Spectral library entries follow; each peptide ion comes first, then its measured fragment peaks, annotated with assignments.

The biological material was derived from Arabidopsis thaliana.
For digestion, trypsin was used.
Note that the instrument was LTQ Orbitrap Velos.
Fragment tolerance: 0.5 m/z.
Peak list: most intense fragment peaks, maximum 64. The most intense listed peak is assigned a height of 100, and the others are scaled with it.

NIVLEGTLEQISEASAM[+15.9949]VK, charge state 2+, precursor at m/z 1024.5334
464.16[34] = y(4)|551.35[43] = y(5)
622.42[20] = y(6)|720.48[17]
722.43[16]|751.43[29] = y(7)
775.31[26]|793.36[14]
822.56[38] = b(8)-H2O|823.67[18]
838.57[93] = y(8)|839.44[40] = y(8) M+1
840.77[14] = b(8)|861.46[25] = y(16)^2
911.04[23] = y(17)^2|917.23[17]
928.48[19]|951.66[77] = y(9)
952.63[32] = y(9) M+1|969.61[33] = b(9)
970.56[33]|983.25[46]
984.38[36]|985.53[38]
998.25[34]|1055.54[40]
1062.07[22]|1079.64[41] = y(10)
1080.60[31] = y(10) M+1|1089.58[17]
1097.76[19] = b(10)|1108.90[20]
1109.94[31]|1132.18[17]
1141.10[15]|1157.64[21]
1192.86[48]|1193.85[36]
1205.62[21]|1208.61[100] = y(11)
1209.87[44]|1210.73[60] = b(11)
1211.68[21] = b(11) M+1|1275.66[36]
1278.00[20]|1280.41[22]
1284.41[29]|1297.75[37] = b(12)
1308.73[18]|1309.82[17]
1322.81[31]|1326.05[17]
1479.94[43] = y(14)|1497.91[43] = b(14)
1498.99[34] = b(14) M+1|1529.77[17]
1584.87[16] = b(15)|1609.07[17] = y(15)
1656.02[27] = b(16)|1722.13[24] = y(16)
1803.37[21]|1804.15[23]
1903.11[18]|1925.35[35]
Estimated confidence: 99%

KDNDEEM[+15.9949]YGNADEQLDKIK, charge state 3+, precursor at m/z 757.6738
281.06[9]|355.22[7]
369.28[17]|370.23[13]
371.11[8]|372.95[9] = y(6)^2
388.35[9] = y(3)|428.33[9]
437.32[7] = y(7)^2|455.50[8]
473.26[11] = b(4)|483.34[54]
485.34[7] = y(4)-H2O|499.43[8]
502.38[7]|503.40[14] = y(4)
504.39[7]|572.53[15]
584.03[10]|602.56[11]
607.45[10]|610.81[20]
616.18[16] = y(11)^2 or y(5)|642.28[14] = b(11)^2
656.65[40]|668.01[20]
699.80[30] = b(12)^2|722.24[33]
725.31[22]|726.24[23]
731.29[83] = b(6)|732.42[100]
733.14[30]|776.52[19]
783.44[23]|806.20[18]
817.14[12]|826.11[21]
858.15[19]|861.06[15]
868.26[15]|868.95[27]
874.68[13]|899.94[14] = y(15)^2
901.10[24]|942.69[9] = b(16)^2
943.95[17]|957.69[10] = y(16)^2
975.28[10]|988.69[27] = y(8)
989.72[13] = y(8) M+1|1014.62[14] = y(17)^2
1031.79[12]|1040.30[17]
1041.38[18] = b(8)|1050.01[9]
1060.65[13]|1062.99[10] = b(18)^2 or y(18)-H2O^2
1072.31[36] = y(18)^2|1073.24[9]
1092.90[7]|1144.68[8]
1145.73[19]|1962.63[9]
Estimated confidence: 99%

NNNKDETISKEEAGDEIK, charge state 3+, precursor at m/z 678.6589
244.20[11]|260.20[35] = y(2)
309.16[16]|361.31[10]
371.10[19]|372.22[17]
391.62[11]|399.29[16]
403.24[11]|418.41[14]
431.65[17]|437.40[16]
456.55[15]|486.47[17]
500.74[16]|509.76[25] = y(9)^2
510.50[18]|518.45[24]
533.61[21]|553.38[76] = y(10)^2
561.45[47] = y(5)|565.36[29]
582.57[43]|632.27[86] = y(6)
633.30[62]|640.81[61] = y(17)^3
642.60[79]|643.57[71]
646.36[97]|649.22[67]
651.80[76]|709.92[25]
716.69[34]|717.55[33]
724.95[41] = y(13)^2|759.43[47]
761.52[56] = y(7)|763.73[35]
765.03[39]|782.66[75] = y(14)^2
783.57[37]|823.59[57] = b(15)^2
825.43[27]|830.46[23]
846.60[68] = y(15)^2|872.54[38] = y(8)-H2O
888.16[74] = b(16)^2|890.39[100] = y(8)
891.44[50] = y(8) M+1|895.72[25]
903.49[30] = y(16)^2|929.59[29] = b(8)
930.47[25]|942.34[24]
945.79[16]|957.07[15]
964.61[15]|999.64[13]
1016.68[10] = b(9)|1018.73[20] = y(9)
1033.34[11]|1105.70[46] = y(10)
1106.77[17] = y(10) M+1|1906.41[10]
Estimated confidence: 99%

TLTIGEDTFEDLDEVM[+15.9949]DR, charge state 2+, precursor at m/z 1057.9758
437.28[21] = y(3)|438.31[11]
472.28[11]|536.24[25] = y(4)
537.38[12]|600.32[11]
601.36[11]|665.44[29] = y(5)
718.52[11]|730.43[12] = b(7)
746.36[15]|764.90[11]
780.37[59] = y(6)|831.62[10] = b(8)
843.87[18] = y(14)^2|891.74[13]
892.44[11]|893.57[36] = y(7)
900.75[24] = y(15)^2|919.42[29]
942.31[40]|943.20[24]
951.63[17]|962.52[18]
1008.54[100] = y(8)|1009.62[37] = y(8) M+1
1014.28[21]|1016.92[22]
1018.50[30]|1025.92[24]
1027.18[21]|1073.57[17]
1102.21[10]|1113.05[21]
1119.52[13] = y(9)-H2O|1136.40[11]
1137.53[75] = y(9)|1138.55[47] = y(9) M+1
1139.46[10]|1249.41[10]
1251.29[13]|1280.11[12]
1284.69[51] = y(10)|1285.67[24] = y(10) M+1
1299.58[10]|1317.69[16] = b(12)-H2O
1318.76[13] = b(12)-H2O M+1|1367.59[10]
1385.68[17] = y(11)|1386.68[20]
1450.97[12]|1500.79[40] = y(12)
1501.73[18] = y(12) M+1|1522.20[10]
1629.89[18] = y(13)|1630.86[10] = y(13) M+1
1661.77[10]|1686.72[63] = y(14)
1687.83[43] = y(14) M+1|1688.97[10]
1936.79[13]|1963.34[26]
1987.91[11]|1989.78[11]
Estimated confidence: 99%